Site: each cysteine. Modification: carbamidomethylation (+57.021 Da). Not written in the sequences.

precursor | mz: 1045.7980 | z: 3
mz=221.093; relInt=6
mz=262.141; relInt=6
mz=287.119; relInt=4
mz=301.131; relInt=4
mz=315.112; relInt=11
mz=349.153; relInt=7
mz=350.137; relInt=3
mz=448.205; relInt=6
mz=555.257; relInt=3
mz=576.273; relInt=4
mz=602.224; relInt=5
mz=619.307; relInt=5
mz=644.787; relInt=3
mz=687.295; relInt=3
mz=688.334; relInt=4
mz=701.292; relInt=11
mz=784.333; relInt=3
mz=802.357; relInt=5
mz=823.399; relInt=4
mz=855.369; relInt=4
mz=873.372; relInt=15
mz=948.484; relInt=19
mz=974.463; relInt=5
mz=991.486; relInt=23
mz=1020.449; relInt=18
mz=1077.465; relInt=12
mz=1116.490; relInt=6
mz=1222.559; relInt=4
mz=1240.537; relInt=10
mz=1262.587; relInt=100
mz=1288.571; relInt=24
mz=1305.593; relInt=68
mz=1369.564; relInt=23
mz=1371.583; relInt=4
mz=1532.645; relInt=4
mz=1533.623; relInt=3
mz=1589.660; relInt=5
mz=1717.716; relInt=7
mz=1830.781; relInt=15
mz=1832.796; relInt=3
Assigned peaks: 262.141 y2; 448.205 y4; 619.307 y5; 823.399 y7; 991.486 y9; 1305.593 y12; 301.131 b2; 602.224 b5; 701.292 b6; 873.372 b8; 1020.449 b9; 1077.465 b10; 1240.537 b11; 1369.564 b12; 1532.645 b13; 1589.660 b14; 1717.716 b15; 974.463 y9-NH3; 1288.571 y12-NH3; 644.787 y12-NH3++; 784.333 b7-H2O; 855.369 b8-H2O; 221.093 int. GY; 315.112 int. PGC; 349.153 int. YGQ; 350.137 int. GYE
Suggested sequence: YHDADVTAFGYEYGQLPGCPAGFK[Carbamyl]ADDK [high, 90%]
Elemental formula: C140H195N35O46S; Theoretical neutral mass: 3134.3716 Da; Mass error: +0.2 ppm; Backbone bonds with an ion: 17 of 27; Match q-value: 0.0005; Source protein: 5'-methylthioadenosine/S-adenosylhomocysteine nucleosidase (mtnN, A0AB37VM59); Location: 97-124; Observed mass: 3134.372 Da; Residues the ladder does not order: Y1-H2, D3-D5, T7-A8, P17-C19, P20-A21, G22-F23, A25-D26, D27-K28

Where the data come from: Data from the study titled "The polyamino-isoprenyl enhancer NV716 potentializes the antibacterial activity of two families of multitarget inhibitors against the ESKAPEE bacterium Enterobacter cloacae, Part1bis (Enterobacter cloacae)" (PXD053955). The sample was obtained from Enterobacter cloacae. Sample conditions: strain: ATCC 23355; material: cell lysate; extract: streptavidin enrichment of click-labelled proteins. The protease used was trypsin. The measurements were made on Q Exactive Plus. The peak lists were processed by MaxQuant, which moves fragments of known charge to their 1+ m/z.